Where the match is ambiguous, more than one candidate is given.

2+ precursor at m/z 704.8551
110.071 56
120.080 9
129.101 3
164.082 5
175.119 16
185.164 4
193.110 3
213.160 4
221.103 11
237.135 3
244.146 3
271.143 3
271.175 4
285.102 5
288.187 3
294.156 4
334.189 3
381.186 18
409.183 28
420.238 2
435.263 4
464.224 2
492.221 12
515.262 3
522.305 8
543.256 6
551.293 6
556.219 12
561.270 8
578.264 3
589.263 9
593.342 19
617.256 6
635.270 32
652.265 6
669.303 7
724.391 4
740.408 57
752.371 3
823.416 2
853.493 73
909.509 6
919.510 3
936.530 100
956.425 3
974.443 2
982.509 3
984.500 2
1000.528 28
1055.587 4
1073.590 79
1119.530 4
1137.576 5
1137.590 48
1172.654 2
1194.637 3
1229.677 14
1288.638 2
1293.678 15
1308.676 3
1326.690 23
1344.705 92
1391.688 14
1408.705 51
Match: N[Deamidated]GVHM[Oxidation]IFASFIR
ID confidence: 98%
Modifications: deamidation on N1 and oxidation on M5; Molecular formula: C64H97N17O17S; Calculated mass: 1407.6969 Da; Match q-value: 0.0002; Neutral mass: 1407.696 Da
Ion assignments: 110.071 immonium H, 120.080 immonium F, 175.119 y1, 237.135 internal VH, 271.175 y2-NH3, 285.102 internal HM[Oxidation], 294.156 internal GVH, 381.186 a4, 409.183 b4, 492.221 b5-CH4SO, 522.305 y4, 556.219 b5, 593.342 y5, 669.303 b6, 740.408 y6, 752.371 b7-CH4SO, 823.416 b8-CH4SO, 853.493 y7, 936.530 y8-CH4SO, 956.425 b9-H2O, 974.443 b9, 982.509 y8-H2O, 1000.528 y8, 1073.590 y9-CH4SO, 1137.590 y9, 1172.654 y10-CH4SO, 1229.677 y11-CH4SO, 1293.678 y11, 1408.705 parent

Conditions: Proteolysis: trypsin.